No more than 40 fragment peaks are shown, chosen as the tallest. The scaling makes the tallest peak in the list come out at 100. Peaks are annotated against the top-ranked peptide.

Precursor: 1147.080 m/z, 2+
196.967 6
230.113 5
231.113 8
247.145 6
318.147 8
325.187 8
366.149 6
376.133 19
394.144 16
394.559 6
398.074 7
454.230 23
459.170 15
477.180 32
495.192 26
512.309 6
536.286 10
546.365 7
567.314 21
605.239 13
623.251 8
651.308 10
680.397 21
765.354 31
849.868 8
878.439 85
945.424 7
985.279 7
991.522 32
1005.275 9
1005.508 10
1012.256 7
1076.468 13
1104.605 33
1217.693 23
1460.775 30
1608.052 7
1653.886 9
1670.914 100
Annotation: 536.286 [y4] | 651.308 [y5 +D] | 765.354 [y6 +N] | 878.439 [y7 +L] | 991.522 [y8 +I] | 1104.605 [y9 +L] | 1217.693 [y10 +I] | 1460.775 [y12 +NE] | 1670.914 [y14 +PI] | 394.144 [b3 +[Formyl]-MSF] | 495.192 [b4 +T] | 623.251 [b5 +Q] | 1076.468 [b9] | 1653.886 [y14-17] | 376.133 [b3-18] | 477.180 [b4-18] | 605.239 [b5-18] | 366.149 [a3] | 230.113 [int TQ] | 325.187 [int PIN] | 454.230 [int PINE] | 567.314 [int PINEI] | 680.397 [int PINEIL]
Peptide: [Formyl]-MSFTQPINEILILNDNFQK
Certainty: good
Lower-ranked matches: -
Formula: C103H161N25O32S
Share of listed intensity explained: 82%
Protein's organism: Saccharomyces cerevisiae
Precursor neutral mass: 2292.145 Da
Order not shown by the fragments: M1-F3, P6-I7, N8-E9, N16-K19

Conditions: The sample was obtained from Saccharomyces cerevisiae. Digestion of the proteins employed trypsin. Acquired on Orbitrap Fusion Lumos. Fragments with a clear isotope pattern were recalculated as singly charged ions.